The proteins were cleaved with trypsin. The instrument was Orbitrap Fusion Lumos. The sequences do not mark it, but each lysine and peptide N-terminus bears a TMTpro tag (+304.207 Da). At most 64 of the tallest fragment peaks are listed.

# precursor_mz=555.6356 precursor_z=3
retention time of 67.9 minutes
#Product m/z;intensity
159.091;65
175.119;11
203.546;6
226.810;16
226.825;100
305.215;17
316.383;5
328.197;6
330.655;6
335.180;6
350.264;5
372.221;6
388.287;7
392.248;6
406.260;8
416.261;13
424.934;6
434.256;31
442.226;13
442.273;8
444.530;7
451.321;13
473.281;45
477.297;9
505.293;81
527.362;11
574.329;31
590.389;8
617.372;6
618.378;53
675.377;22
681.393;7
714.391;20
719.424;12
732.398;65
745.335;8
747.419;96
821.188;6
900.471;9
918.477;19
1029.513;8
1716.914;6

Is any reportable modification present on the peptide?
No, none.

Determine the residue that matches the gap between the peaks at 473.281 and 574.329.
Peak-to-peak difference 101.048; matches threonine (T), residue mass 101.048.

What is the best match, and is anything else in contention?
EALEWGTTGAGLR - 99%

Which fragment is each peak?
159.091 → Imm-W
175.119 → y1
305.215 → cleaved tag
328.197 → y3-NH3
406.260 → a1
416.261 → y4
434.256 → b1
473.281 → y5
477.297 → a2
505.293 → b2
574.329 → y6
618.378 → b3
675.377 → y7
714.391 → y8-H2O
719.424 → a4
732.398 → y8
747.419 → b4
900.471 → y9-H2O
918.477 → y9
1029.513 → y10-H2O

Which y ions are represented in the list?
y1, y4, y5, y6, y7, y8 and y9.

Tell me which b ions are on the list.
b1, b2, b3 and b4.